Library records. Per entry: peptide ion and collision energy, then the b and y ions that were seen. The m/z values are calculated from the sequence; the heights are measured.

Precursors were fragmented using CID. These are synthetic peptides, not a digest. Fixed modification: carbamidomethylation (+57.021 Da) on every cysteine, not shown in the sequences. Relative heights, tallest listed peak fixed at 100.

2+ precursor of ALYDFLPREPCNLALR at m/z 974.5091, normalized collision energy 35
463.219 1 <b4>; 472.324 1 <y4>; 586.367 1 <y5>; 610.287 3 <b5>; 613.327 7 <y10(2+)>; 669.869 3 <y11(2+)>; 723.371 2 <b6>; 743.403 100 <y12(2+)>; 800.917 5 <y13(2+)>; 843.451 29 <y7>
882.448 2 <y14(2+)>; 938.991 4 <y15(2+)>; 1105.568 16 <b9>; 1225.647 2 <y10>; 1476.694 2 <b12>; 1589.778 2 <b13>; 1660.815 3 <b14>; 1773.899 8 <b15>

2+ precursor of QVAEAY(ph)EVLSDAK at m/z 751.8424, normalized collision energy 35
218.150 6 <y2>; 228.134 11 <b2>; 299.171 6 <b3>; 316.684 1 <y6(2+)>; 333.177 12 <y3>; 381.206 3 <y7(2+)>; 420.209 63 <y4>; 428.214 7 <b4>; 499.251 6 <b5>; 502.720 3 <y8(2+)>
533.293 54 <y5>; 538.239 7 <y9(2+)>; 602.760 52 <y10(2+)>; 632.361 25 <y6>; 638.279 100 <y11(2+)>; 687.813 24 <y12(2+)>; 761.404 20 <y7>; 871.323 5 <b7>; 970.392 9 <b8>; 1004.434 42 <y8>
1075.471 73 <y9>; 1083.476 17 <b9>; 1170.508 3 <b10>; 1204.513 7 <y10>; 1275.550 35 <y11>; 1285.535 5 <b11>; 1356.572 14 <b12>; 1374.619 5 <y12>

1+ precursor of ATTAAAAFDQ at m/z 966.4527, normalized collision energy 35
409.172 2 <y3>; 416.214 4 <b5>; 480.209 5 <y4>; 487.251 20 <b6>; 551.246 15 <y5>; 558.288 56 <b7>; 622.283 14 <y6>; 693.320 8 <y7>; 705.357 82 <b8>; 794.368 10 <y8>
820.384 100 <b9>; 895.416 4 <y9>

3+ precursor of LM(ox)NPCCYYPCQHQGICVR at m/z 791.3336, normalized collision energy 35
261.127 8 <b2>; 375.170 10 <b3>; 434.218 3 <y3>; 435.224 2 <y7(2+)>; 604.324 3 <y5>; 627.795 39 <y10(2+)>; 632.253 1 <b5>; 709.327 12 <y11(2+)>; 732.382 3 <y6>; 869.441 3 <y7>
870.874 9 <y13(2+)>; 884.839 1 <b13(2+)>; 950.889 7 <y14(2+)>; 955.347 4 <b7>; 997.500 3 <y8>; 999.416 97 <y15(2+)>; 1056.437 100 <y16(2+)>; 1099.441 2 <b17(2+)>; 1118.410 7 <b8>; 1254.583 4 <y10>

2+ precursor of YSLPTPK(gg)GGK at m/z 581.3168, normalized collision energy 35
251.103 4 <b2>; 261.156 2 <y3>; 300.677 2 <y5(2+)>; 364.187 3 <b3>; 399.727 24 <y7(2+)>; 456.269 31 <y8(2+)>; 499.785 1 <y9(2+)>; 503.294 1 <y4>; 562.287 4 <b5>; 600.346 19 <y5>
701.394 5 <y6>; 798.447 100 <y7>; 901.478 2 <b7>; 911.531 3 <y8>

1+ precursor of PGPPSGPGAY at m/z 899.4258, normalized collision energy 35
436.219 2 <b5>; 493.241 5 <b6>; 648.299 6 <y7>; 718.352 15 <b9>; 745.352 100 <y8>; 802.373 7 <y9>